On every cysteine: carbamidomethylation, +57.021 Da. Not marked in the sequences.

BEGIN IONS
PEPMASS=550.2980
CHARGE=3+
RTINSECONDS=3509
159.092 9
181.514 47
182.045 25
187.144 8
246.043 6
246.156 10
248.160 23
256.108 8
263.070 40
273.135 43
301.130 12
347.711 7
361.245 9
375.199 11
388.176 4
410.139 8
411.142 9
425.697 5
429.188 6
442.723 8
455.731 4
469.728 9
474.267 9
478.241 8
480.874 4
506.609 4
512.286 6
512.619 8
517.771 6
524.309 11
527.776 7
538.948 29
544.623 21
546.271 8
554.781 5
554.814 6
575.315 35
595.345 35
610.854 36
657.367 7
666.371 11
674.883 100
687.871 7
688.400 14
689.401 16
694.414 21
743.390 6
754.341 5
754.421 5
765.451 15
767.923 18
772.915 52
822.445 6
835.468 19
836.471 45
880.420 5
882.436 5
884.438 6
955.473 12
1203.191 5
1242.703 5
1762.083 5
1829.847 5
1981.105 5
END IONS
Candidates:
- NWQLRDAAVAYLTK - confident
Modified residues: none
Chemical formula: C75H117N21O21
Calculated mass: 1647.8733 Da
Share of listed intensity explained: 47%
Taxon: Chlamydomonas reinhardtii
Peak assignments: Imm-W at 159.092; y2 at 248.160; a2 at 273.135; b2 at 301.130; y6²⁺ at 347.711; y3 at 361.245; b3 at 429.188; b7²⁺ at 442.723; b8-NH3²⁺ at 469.728; b8²⁺ at 478.241; y13³⁺ at 512.286; y13³⁺ M+1 at 512.619; y4 at 524.309; b9²⁺ at 527.776; p-NH3³⁺ at 544.623; b10-NH3²⁺ at 554.781; y5 at 595.345; y11²⁺ at 610.854; y12-NH3²⁺ at 666.371; y12²⁺ at 674.883; y6 at 694.414; y7 at 765.451; y13²⁺ at 767.923; b7 at 884.438; b8 at 955.473

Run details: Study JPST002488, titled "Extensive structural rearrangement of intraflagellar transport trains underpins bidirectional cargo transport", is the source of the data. Taxonomy: Chlamydomonas reinhardtii. Sample details: strain: CC-4422 (dhc1b-3, mt+); genotype: dhc1b-3 temperature-sensitive dynein-2 heavy chain mutant; material: cilia; treatment: 34 °C for 10 hours, in situ DSSO cross-linking; medium: Tris-acetate-phosphate (TAP); extract: DSSO cross-linked peptides, size exclusion chromatography fraction; fraction: SEC B12. Digestion enzyme: trypsin. MS/MS acquired on Orbitrap Eclipse.